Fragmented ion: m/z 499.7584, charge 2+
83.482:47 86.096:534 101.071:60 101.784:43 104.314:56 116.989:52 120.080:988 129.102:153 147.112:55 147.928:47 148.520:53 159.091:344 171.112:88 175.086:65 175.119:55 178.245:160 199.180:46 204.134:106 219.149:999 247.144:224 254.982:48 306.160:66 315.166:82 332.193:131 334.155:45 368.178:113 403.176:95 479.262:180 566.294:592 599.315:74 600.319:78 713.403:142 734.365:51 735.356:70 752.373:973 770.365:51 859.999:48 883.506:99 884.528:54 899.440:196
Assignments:
  147.112 y1
  204.134 y2
  332.193 y3
  479.262 y4
  566.294 y5
  752.373 y6
  899.440 y7
  247.144 b2
  129.102 y1-H2O
  315.166 y3-NH3
  734.365 y6-H2O
  368.178 y6-NH3 2+
  219.149 a2
  306.160 FW-CO internal
  334.155 FW internal
  101.071 immonium Q
  120.080 immonium F
  159.091 immonium W
Sequences that fit:
1. VFWSFQGK, probability 99%
Modified residues: none
Molecular formula: C50H67N11O11
Monoisotopic mass: 997.5022 Da
Share of listed intensity explained: 73%
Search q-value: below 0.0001
Neutral mass: 997.502 Da
Order not fixed by the main ion series: none

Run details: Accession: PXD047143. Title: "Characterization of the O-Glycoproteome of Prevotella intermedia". Taxon: Prevotella intermedia ATCC 25611 = DSM 20706. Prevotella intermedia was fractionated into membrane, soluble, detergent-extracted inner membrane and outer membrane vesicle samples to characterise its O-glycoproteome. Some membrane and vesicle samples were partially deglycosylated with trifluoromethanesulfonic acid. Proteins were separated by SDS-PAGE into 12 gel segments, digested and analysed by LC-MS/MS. Recorded for this sample: strain: ATCC 25611. Cleavage enzyme: trypsin. The instrument in this experiment was Orbitrap Fusion Lumos.